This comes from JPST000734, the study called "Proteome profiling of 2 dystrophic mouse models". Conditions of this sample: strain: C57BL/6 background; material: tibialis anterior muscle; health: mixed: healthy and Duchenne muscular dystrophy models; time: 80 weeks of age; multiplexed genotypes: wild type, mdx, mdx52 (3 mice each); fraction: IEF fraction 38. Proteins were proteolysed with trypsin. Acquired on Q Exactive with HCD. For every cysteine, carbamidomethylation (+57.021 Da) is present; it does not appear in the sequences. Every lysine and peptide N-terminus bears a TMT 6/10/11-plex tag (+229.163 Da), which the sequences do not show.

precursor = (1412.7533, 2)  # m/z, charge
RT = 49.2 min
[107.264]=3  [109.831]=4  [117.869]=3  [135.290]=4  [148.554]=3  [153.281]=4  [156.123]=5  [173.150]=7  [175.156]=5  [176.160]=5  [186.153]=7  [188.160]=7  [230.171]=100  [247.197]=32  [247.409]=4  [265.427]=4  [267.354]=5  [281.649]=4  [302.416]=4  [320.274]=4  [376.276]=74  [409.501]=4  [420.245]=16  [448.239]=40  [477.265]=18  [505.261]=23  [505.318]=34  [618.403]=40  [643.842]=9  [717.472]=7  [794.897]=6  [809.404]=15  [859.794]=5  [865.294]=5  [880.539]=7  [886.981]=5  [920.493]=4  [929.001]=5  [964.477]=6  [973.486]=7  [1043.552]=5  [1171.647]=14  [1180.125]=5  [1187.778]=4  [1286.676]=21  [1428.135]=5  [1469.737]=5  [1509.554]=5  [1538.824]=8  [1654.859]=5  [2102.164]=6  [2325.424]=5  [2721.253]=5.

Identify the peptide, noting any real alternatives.
W[Dioxidation]GPPKDDGGSEITNYVLEK [highly likely, 90%]

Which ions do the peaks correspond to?
m/z 230.17: whole tag
m/z 376.28: y1
m/z 420.25: a1
m/z 448.24: b1
m/z 477.27: a2
m/z 505.26: b2
m/z 505.32: y2
m/z 618.40: y3
m/z 717.47: y4
m/z 880.54: y5
m/z 964.48: b14-NH3 2+
m/z 1171.65: b6
m/z 1180.13: y18-H2O 2+
m/z 1286.68: b7
m/z 1469.74: b10-H2O
m/z 1538.82: y12

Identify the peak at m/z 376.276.
The annotation at m/z 376.276 is y1, which stands for the last residue (K), charge 1+.

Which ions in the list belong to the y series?
y1, y2, y3, y4, y5 and y12.

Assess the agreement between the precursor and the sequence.
By calculation the m/z is 1412.7522, which means an error of +0.8 ppm.